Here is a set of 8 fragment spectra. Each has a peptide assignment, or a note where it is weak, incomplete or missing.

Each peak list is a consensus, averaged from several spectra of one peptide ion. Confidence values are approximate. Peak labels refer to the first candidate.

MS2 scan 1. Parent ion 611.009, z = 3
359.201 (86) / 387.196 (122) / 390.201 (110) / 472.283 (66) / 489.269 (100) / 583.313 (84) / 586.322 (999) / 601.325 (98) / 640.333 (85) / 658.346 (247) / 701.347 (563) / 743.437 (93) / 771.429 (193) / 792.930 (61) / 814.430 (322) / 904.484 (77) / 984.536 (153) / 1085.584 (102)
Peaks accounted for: {"y3": 390.201, "y4": 489.269, "y5": 586.322, "y6": 701.347, "y7": 814.430, "y9": 984.536, "y10": 1085.584, "y15++": 792.930, "b9": 904.484, "int(PAAF)": 387.196, "int(PAAFLT)": 601.325}
Interpretation: FVPAAFLTGLLDPVQSR
Confidence: 99%
Chemical formula: C86H135N21O23
Backbone bonds with an ion: 9 of 16

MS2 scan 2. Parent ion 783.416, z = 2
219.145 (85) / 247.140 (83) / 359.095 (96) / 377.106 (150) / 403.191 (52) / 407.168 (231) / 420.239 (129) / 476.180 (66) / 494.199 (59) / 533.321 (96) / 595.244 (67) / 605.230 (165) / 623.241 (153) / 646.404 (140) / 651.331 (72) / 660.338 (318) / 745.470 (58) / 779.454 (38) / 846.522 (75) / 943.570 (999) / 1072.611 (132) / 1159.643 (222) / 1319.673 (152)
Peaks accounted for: {"y4": 420.239, "y5": 533.321, "y6": 646.404, "y7": 745.470, "y8": 846.522, "y9": 943.570, "y10": 1072.611, "y11": 1159.643, "y12": 1319.673, "y12++": 660.338, "b2": 247.140, "b3": 407.168, "b4": 494.199, "b5": 623.241, "y12-H2O++": 651.331, "b5-H2O": 605.230, "a2": 219.145, "a5": 595.244, "int(C(cam)SE-H2O)": 359.095, "int(C(cam)SE)": 377.106, "int(VC(cam)SE)": 476.180}
Interpretation: FVC(cam)SEPTVLISSVK
Confidence: 99%
Chemical formula: C70H116N16O22S
Backbone bonds with an ion: 9 of 13

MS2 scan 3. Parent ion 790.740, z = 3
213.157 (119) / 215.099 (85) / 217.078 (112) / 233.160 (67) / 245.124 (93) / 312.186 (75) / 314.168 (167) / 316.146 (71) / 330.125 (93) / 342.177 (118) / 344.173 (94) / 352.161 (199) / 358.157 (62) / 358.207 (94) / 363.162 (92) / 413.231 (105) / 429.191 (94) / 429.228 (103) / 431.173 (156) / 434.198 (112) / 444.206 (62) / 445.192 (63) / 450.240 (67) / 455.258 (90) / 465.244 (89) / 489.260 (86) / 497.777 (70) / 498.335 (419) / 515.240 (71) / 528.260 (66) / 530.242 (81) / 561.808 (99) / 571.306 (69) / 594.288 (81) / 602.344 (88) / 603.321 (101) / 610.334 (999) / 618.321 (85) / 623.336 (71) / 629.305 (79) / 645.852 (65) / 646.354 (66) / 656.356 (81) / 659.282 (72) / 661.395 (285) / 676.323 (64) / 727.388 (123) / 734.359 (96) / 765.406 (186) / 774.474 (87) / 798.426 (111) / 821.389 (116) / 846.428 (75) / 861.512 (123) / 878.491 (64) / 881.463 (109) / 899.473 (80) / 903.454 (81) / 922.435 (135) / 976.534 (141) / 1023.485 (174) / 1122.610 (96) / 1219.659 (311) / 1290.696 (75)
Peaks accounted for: {"y4": 603.321, "y5": 734.359, "y6": 821.389, "y7": 922.435, "y8": 1023.485, "b3": 352.161, "b4": 465.244, "b5": 594.288, "y2-NH3": 344.173}
Interpretation: GFFIEPTIITDITTSMEIWR
Confidence: 90%
Chemical formula: C110H168N24O32S
Backbone bonds with an ion: 8 of 19

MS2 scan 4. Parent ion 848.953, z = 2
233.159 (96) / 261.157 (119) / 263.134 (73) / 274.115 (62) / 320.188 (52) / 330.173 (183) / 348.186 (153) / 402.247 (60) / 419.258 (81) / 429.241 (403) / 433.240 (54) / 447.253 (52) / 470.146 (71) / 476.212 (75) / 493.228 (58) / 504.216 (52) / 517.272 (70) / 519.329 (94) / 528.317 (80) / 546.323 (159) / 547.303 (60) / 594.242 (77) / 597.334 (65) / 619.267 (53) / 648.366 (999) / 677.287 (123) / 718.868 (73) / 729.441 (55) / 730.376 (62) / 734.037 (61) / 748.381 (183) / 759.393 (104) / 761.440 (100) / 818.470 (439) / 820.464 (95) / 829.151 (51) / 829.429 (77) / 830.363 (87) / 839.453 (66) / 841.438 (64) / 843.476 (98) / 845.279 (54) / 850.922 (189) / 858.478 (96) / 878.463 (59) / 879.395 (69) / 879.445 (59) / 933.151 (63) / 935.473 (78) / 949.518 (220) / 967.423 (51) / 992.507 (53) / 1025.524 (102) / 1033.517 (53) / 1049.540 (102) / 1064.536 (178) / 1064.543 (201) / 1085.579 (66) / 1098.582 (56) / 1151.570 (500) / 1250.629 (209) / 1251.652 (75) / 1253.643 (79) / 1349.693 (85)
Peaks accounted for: {"y6": 648.366, "y7": 761.440, "y8": 818.470, "y9": 949.518, "y10": 1064.543, "y11": 1151.570, "y12": 1250.629, "y13": 1349.693, "y14++": 718.868, "b2": 261.157, "b3": 348.186, "b4": 447.253, "b5": 546.323, "b7": 748.381, "b8": 879.395, "b10": 1049.540, "b3-H2O": 330.173, "b4-H2O": 429.241, "b5-H2O": 528.317, "b7-H2O": 730.376, "a2": 233.159, "a3": 320.188, "a4": 419.258, "y12 13C": 1251.652}
Interpretation: FLSVVSDMGLPGFSLK
Confidence: 99%
Chemical formula: C79H125N17O22S
Backbone bonds with an ion: 9 of 15

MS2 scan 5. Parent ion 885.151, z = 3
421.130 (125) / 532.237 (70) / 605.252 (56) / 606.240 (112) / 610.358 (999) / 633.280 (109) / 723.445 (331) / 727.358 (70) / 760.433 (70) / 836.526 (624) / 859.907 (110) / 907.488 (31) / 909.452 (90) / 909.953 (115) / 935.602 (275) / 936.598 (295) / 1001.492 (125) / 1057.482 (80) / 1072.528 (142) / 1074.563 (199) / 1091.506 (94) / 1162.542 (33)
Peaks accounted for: {"y6": 610.358, "y7": 723.445, "y8": 836.526, "y9": 935.602, "b10": 1001.492, "b11": 1072.528, "int(TGM(ox)D)": 421.130, "y9 13C": 936.598}
Interpretation: GFLGAQQLDAALTGM(ox)DLVIIPAGLPR
Confidence: 60%
Other contenders: another sequence or form 40%

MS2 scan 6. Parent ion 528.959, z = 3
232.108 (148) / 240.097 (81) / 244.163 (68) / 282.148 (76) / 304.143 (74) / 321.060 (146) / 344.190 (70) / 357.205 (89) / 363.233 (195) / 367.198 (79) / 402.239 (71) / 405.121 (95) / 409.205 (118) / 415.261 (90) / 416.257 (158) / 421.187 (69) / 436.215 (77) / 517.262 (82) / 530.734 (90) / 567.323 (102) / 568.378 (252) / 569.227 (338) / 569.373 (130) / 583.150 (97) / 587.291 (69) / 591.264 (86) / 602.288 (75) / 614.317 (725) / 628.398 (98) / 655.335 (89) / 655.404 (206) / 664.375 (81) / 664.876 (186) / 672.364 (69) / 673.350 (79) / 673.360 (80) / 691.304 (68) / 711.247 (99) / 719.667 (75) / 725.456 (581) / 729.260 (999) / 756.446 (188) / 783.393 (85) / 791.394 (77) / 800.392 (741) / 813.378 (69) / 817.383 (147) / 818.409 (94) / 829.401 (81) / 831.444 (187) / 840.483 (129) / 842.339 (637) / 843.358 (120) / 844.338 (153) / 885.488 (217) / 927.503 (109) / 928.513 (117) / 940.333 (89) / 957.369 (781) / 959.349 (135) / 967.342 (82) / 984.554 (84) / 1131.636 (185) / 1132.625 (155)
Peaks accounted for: {"y2": 244.163, "y5": 568.378, "y6": 655.404, "y7": 756.446, "y8": 885.488, "y9": 984.554, "y10": 1131.636, "y12++": 664.375, "b7": 829.401, "b2-H2O": 240.097, "b4-H2O": 436.215, "y5 13C": 569.373, "y10 13C": 1132.625}
Interpretation: EQPVFVETSPVKPK
Confidence: 90%
Chemical formula: C73H117N17O22
Backbone bonds with an ion: 8 of 13

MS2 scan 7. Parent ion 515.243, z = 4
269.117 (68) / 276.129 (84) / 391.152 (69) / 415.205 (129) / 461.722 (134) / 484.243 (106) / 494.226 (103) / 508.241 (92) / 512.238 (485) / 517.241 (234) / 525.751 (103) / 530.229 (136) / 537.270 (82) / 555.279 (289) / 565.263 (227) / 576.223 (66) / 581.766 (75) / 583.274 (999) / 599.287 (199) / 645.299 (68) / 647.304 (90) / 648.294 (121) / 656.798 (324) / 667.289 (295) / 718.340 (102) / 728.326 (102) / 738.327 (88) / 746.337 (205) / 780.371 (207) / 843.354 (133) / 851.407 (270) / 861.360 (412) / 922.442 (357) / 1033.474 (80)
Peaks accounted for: {"y3": 415.205, "y4": 530.229, "y5": 667.289, "y6": 780.371, "y7": 851.407, "y8": 922.442, "y8++": 461.722, "y9++": 525.751, "y10++": 599.287, "y11++": 656.798, "y12++": 738.327, "b4": 512.238, "b5": 583.274, "b6": 746.337, "b7": 861.360, "y9-NH3": 1033.474, "y9-NH3++": 517.241, "y11-NH3++": 648.294, "b2-NH3": 269.117, "b4-H2O": 494.226, "b5-H2O": 565.263, "b6-H2O": 728.326, "b7-H2O": 843.354, "a4": 484.243, "a5": 555.279, "a6": 718.340, "int(FQ)": 276.129, "int(DFQ)": 391.152, "int(PEAYD)": 576.223}
Interpretation: ERPEAYDFQAALHDHMK
Confidence: 99%
Chemical formula: C90H132N26O28S
Backbone bonds with an ion: 11 of 16

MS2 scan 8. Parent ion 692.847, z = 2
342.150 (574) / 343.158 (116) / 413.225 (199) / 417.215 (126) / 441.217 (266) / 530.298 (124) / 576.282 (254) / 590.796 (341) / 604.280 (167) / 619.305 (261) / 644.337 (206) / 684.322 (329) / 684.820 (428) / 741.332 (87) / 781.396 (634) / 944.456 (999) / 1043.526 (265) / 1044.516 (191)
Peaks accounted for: {"y3": 417.215, "y4": 530.298, "y5": 644.337, "y6": 781.396, "y7": 944.456, "y8": 1043.526, "y9++": 590.796, "y10++": 619.305, "b3": 342.150, "b4": 441.217, "b5": 604.280, "b6": 741.332, "a4": 413.225, "a5": 576.282, "parent-NH3++": 684.322, "b3 13C": 343.158, "parent-NH3++ 13C": 684.820, "y8 13C": 1044.516}
Interpretation: FGHVYHNLQNR
Confidence: 99%
Chemical formula: C62H89N21O16
Backbone bonds with an ion: 8 of 10

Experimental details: Sample species: Zea mays. Fragmentation type: CID.